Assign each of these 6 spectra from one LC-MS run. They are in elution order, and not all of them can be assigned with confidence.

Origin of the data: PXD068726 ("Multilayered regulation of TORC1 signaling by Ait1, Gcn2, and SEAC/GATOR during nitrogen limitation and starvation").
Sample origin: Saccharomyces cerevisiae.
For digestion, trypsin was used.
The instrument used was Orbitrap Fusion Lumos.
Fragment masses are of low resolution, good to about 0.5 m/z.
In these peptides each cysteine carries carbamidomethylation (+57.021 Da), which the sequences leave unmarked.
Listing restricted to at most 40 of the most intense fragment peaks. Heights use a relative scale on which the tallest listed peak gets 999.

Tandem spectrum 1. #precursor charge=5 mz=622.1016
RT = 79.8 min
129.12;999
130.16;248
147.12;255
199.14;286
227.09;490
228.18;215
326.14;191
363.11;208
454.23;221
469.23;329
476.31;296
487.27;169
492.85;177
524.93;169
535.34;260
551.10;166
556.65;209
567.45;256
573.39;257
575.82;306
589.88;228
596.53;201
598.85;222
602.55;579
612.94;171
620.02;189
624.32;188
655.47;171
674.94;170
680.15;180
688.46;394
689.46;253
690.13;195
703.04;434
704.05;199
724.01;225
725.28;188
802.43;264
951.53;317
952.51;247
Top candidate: S(ph)DS(ph)EVNQEAKPEVKPEVKPETHINLK at M+1
Match confidence: 80%
Also possible: S(ph)DS(ph)EVN(deam)QEAKPEVKPEVKPETHINLK (5%)
Assigned peaks for the first candidate:
129.12  y1-18
147.12  y1
469.23  y4-18
476.31  y8(2+) or b8-98(2+)
487.27  y4
551.10  a4
575.82  b10-98(2+)
589.88  y10(2+)
602.55  prec-98(5+)
624.32  y5
703.04  y12(2+)
725.28  y6
802.43  b14-98(2+)
951.53  y8
952.51  y8 M+1

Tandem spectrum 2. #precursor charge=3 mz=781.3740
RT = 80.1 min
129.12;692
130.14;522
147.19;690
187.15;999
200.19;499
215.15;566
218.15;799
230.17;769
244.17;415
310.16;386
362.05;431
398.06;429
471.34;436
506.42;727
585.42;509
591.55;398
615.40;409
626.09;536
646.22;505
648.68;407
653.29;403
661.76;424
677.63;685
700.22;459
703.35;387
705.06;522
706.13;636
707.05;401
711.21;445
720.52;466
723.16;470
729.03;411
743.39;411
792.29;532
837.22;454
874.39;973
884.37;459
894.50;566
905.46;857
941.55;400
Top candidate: LTIENHEVNS(ph)LHGDGGEQIAK at M+1
Match confidence: 90%
Formula: C95H154N29O38P
Assigned peaks:
129.12  y1-18
147.19  y1
187.15  a2
215.15  b2
218.15  y2
506.42  y10(2+)
646.22  y12(2+)
703.35  y13(2+)
874.39  y9

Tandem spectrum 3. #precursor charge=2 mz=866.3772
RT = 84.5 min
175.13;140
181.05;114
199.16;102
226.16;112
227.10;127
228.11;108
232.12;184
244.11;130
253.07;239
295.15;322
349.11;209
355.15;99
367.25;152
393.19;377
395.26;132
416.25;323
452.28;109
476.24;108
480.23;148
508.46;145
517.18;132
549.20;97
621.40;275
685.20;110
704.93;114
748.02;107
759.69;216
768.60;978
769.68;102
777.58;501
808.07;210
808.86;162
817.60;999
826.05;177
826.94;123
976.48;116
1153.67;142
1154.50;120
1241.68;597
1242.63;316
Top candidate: HDNLSSSSS(ph)DIIYGR at M+1
Match confidence: 30%
Also possible: HDNLSSSS(ph)SDIIYGR at M+1 (15%); HDNLSSS(ph)SSDIIYGR at M+1 (15%); HDNLSS(ph)SSSDIIYGR at M+1 (15%)
Assigned peaks for the first candidate:
175.13  y1
232.12  y2
253.07  b2
349.11  b3-18
367.25  b3
395.26  y3
452.28  a4 or y7(2+)
480.23  b4
508.46  y4
549.20  b5-18
621.40  y5
1153.67  y11-98
1154.50  y11-98 M+1

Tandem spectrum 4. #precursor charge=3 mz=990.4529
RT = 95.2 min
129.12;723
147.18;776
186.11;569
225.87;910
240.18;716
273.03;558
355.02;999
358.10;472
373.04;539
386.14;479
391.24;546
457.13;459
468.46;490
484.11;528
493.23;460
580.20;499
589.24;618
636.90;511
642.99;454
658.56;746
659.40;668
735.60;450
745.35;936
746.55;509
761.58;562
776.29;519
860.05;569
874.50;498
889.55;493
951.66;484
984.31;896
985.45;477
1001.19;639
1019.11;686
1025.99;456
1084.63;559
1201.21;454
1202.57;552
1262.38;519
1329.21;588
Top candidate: TTSNANSSGTANNPQEINTIQS(ph)PGIEDK at M+1
Match confidence: 15%
Also possible: TTSNANSSGTANNPQEINT(ph)IQSPGIEDK at M+1 (10%); TTSNANSS(ph)GTANNPQEINTIQSPGIEDK at M+1 (10%); TTS(ph)NANSSGTANNPQEINTIQSPGIEDK at M+1 (5%)
Assigned peaks for the first candidate:
129.12  y1-18
147.18  y1
391.24  y3
589.24  b6
658.56  y6
984.31  prec-18(3+)
1202.57  b13-18

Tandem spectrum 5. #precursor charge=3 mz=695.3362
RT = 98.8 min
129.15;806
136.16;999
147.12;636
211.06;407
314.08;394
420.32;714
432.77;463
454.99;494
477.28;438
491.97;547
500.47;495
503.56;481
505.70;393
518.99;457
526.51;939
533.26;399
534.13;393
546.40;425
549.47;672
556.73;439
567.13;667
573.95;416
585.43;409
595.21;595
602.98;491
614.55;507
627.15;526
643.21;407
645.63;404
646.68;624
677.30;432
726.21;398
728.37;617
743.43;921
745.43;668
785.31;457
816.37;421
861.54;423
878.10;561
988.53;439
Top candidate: KIEENSNS(ph)PFNPLLSGEK at M+1
Match confidence: 75%
Also possible: KIEENS(ph)NSPFNPLLSGEK at M+1 (15%)
Assigned peaks for the first candidate:
147.12  y1
420.32  y4
500.47  b4
533.26  y5
646.68  y6
743.43  y7

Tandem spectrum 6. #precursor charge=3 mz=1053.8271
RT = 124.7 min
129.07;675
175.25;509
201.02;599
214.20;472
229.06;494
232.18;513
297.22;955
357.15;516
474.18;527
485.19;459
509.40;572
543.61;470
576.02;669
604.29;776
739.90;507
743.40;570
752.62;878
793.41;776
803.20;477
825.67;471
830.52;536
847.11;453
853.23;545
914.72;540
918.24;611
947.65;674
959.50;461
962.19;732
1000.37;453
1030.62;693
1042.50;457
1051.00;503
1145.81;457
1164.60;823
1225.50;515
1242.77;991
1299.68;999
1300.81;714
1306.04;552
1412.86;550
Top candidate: MTSNT(ph)SESMTTASHSLIGPDLSSPLSTGIR at M+1
Match confidence: 25%
Also possible: MTS(ph)NTSESMTTASHSLIGPDLSSPLSTGIR at M+1 (20%); MT(ph)SNTSESMTTASHSLIGPDLSSPLSTGIR at M+1 (15%); MTSNTS(ph)ESMTTASHSLIGPDLSSPLSTGIR at M+1 (10%)
Assigned peaks for the first candidate:
175.25  y1
604.29  b6-98
743.40  y7
830.52  y8
918.24  b8
1030.62  y10
1145.81  y11
1164.60  y23(2+)
1242.77  y12
1299.68  y13
1300.81  y13 M+1
1412.86  y14